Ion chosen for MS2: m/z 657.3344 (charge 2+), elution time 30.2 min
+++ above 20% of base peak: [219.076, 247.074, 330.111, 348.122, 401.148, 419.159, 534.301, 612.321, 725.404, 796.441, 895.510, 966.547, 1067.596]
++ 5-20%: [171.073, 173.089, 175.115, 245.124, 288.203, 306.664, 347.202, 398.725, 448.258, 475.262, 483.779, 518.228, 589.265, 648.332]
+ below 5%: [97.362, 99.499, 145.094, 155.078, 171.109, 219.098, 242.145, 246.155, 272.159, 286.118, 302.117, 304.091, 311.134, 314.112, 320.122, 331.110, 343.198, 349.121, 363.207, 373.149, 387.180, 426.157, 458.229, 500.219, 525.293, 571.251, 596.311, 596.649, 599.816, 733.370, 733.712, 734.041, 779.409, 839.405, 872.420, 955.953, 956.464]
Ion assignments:
m/z 246.155: y2 +AR
m/z 347.202: y3 +T
m/z 475.262: y4 +Q
m/z 612.321: y5 +H
m/z 725.404: y6 +L
m/z 363.207: y6²⁺
m/z 796.441: y7 +A
m/z 398.725: y7²⁺
m/z 895.510: y8 +V
m/z 448.258: y8²⁺
m/z 966.547: y9 +A
m/z 483.779: y9²⁺
m/z 1067.596: y10 +T
m/z 534.301: y10²⁺
m/z 599.816: y11²⁺ +M
m/z 247.074: b2 +DM
m/z 348.122: b3 +T
m/z 419.159: b4 +A
m/z 518.228: b5 +V
m/z 589.265: b6 +A
m/z 839.405: b8 +LH
m/z 779.409: y7-NH3
m/z 525.293: y10-H2O²⁺
m/z 330.111: b3-H2O
m/z 401.148: b4-H2O
m/z 500.219: b5-H2O
m/z 571.251: b6-H2O
m/z 648.332: prec-H2O²⁺
m/z 272.159: int. TAV
m/z 343.198: int. TAVA
Candidate sequences: {"DMTAVALHQTAR": "99%"}
Elemental formula: C54H92N18O18S
Precursor error: -1.2 ppm
Matched intensity: 77%
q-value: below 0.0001
Species: Paracoccus denitrificans

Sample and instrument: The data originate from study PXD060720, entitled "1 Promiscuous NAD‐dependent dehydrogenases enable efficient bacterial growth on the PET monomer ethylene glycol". The sample comes from Paracoccus denitrificans SD1. Experimental condition: material: cells. Digestion protease: trypsin. Mass spectrometer: Orbitrap Exploris 480. Fragmentation method: HCD.